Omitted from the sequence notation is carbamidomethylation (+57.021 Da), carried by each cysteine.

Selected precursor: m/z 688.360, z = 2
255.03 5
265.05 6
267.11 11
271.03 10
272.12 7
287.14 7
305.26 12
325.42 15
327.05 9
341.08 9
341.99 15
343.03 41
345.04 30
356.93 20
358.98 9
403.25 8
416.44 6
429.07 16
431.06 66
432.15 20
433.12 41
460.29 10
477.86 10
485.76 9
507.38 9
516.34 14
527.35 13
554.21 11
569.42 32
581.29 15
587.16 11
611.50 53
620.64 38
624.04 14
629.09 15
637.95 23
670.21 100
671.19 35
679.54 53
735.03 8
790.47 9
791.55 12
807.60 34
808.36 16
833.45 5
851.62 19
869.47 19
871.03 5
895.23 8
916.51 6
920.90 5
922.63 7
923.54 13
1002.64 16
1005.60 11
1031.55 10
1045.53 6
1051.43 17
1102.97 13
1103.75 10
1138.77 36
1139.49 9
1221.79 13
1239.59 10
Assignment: TK[Label:13C(6)15N(2)]SEDSNVK[Label:13C(6)15N(2)]TDK[Label:13C(6)15N(2)] - near certain
Mods: a heavy SILAC label on K2, a heavy SILAC label on K9 and a heavy SILAC label on K12; Formula: C36[13C]18H94N10[15N]6O24; Intensity explained: 31%; Bonds covered: 8 of 11; From protein: Uncharacterized protein (NWMN_0677, A0A0H3K7H0); Measured neutral mass: 1374.705 Da; Order taken from the database: S6-V8, T10-D11
Fragment matches:
m/z 325.42: b3
m/z 507.38: y4
m/z 569.42: b5
m/z 611.50: b11 2+
m/z 637.95: y11 2+
m/z 679.54: precursor-H2O 2+
m/z 790.47: y7-NH3
m/z 807.60: y7
m/z 851.62: b8-H2O
m/z 869.47: b8
m/z 922.63: y8
m/z 1005.60: b9
m/z 1051.43: y9
m/z 1138.77: y10
m/z 1221.79: b11

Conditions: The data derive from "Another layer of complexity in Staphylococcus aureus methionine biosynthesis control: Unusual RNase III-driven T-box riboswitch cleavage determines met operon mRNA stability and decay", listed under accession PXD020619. Taxonomy: Staphylococcus aureus subsp. aureus str. Newman. Experimental condition: strain: Newman; material: cells; medium: chemically defined medium without methionine; treatment: methionine addition after methionine deprivation; dose: 10 mM methionine. Enzymatic digestion was performed using trypsin. Fragment tolerance: 0.5 m/z.